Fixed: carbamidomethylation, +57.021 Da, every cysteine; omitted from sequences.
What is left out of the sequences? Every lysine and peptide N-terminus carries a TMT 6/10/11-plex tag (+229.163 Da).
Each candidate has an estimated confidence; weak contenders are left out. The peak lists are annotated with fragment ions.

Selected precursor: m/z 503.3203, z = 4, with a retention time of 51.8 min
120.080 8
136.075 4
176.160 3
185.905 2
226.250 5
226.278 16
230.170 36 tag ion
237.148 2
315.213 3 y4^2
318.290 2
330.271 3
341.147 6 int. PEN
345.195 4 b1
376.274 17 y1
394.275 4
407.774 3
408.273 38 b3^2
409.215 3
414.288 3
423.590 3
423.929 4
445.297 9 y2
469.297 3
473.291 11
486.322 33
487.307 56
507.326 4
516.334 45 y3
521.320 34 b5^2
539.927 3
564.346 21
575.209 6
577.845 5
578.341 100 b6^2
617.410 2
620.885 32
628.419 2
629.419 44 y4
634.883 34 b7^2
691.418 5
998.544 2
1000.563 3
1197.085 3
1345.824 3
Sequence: DLKPENLLLAS[Dehydrated]K
Probability correct: 90%
Not ruled out: -
Mods: dehydration on S11
Calculated mass: 2009.2493 Da
Explained intensity: 59%
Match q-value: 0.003
Observed mass: 2009.252 Da

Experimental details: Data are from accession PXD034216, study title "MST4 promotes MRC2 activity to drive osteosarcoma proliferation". Biological source: Homo sapiens. Conditions of this sample: strain: SaOS-2; material: osteosarcoma cells; tmt mix: MST4 overexpression and empty vector control, three replicates each. Proteins were digested with trypsin. These are HCD spectra acquired on Orbitrap Fusion.